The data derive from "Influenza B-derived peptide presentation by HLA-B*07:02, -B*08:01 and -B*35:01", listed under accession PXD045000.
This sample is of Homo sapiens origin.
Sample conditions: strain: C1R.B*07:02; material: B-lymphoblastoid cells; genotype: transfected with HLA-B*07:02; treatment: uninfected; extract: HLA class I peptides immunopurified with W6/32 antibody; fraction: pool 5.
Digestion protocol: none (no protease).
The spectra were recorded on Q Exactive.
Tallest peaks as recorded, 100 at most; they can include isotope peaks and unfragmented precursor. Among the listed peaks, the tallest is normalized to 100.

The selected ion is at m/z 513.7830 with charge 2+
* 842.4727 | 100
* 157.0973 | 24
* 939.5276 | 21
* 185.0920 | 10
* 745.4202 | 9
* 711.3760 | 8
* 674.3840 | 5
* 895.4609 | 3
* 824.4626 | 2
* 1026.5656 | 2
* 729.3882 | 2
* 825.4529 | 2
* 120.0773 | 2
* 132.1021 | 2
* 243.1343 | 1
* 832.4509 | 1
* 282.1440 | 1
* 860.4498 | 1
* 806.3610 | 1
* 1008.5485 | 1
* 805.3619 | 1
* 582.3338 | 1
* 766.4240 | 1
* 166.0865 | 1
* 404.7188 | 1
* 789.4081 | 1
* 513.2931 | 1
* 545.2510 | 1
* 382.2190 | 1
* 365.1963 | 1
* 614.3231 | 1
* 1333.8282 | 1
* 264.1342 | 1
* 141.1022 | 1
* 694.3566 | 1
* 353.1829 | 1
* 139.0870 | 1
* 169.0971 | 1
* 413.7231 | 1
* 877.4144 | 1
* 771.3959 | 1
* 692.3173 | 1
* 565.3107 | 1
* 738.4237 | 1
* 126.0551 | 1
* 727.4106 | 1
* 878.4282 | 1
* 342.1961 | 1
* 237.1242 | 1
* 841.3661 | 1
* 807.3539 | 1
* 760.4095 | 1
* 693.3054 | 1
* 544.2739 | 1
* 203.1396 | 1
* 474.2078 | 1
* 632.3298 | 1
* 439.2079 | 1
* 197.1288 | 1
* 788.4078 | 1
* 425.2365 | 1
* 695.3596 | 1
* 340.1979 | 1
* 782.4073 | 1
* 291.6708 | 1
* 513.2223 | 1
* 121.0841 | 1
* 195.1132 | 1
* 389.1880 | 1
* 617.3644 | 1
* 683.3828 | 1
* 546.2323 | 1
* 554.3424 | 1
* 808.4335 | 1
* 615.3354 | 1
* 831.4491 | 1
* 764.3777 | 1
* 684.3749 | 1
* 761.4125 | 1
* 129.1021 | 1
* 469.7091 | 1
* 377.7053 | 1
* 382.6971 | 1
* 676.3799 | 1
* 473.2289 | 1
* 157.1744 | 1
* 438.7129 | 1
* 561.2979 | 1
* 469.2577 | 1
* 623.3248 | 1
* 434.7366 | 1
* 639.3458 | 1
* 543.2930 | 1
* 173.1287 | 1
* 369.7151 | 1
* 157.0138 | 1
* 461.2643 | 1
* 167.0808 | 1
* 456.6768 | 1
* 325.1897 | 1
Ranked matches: {"SPPAGRSLEL": "confident"}
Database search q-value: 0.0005; Taxon: Homo sapiens; Neutral mass: 1025.551 Da
Peak annotations:
  842.4727 y(8)+
  157.0973 a(2)+
  939.5276 y(9)+
  185.0920 b(2)+
  745.4202 y(7)+
  674.3840 y(6)+
  895.4609 b(9)+
  824.4626 y(8)-H2O+
  825.4529 y(8)-NH3+
  132.1021 y(1)+
  243.1343 y(2)-H2O+
  282.1440 b(3)+
  582.3338 int. PAGRSL
  766.4240 b(8)+
  382.2190 int. PAGR
  264.1342 b(3)-H2O+
  141.1022 int. PA-CO
  353.1829 b(4)+
  169.0971 int. PA
  738.4237 a(8)+
  727.4106 y(7)-H2O+
  195.1132 int. PP
  617.3644 y(5)+
  461.2643 y(4)+
  167.0808 b(2)-H2O+
  325.1897 a(4)+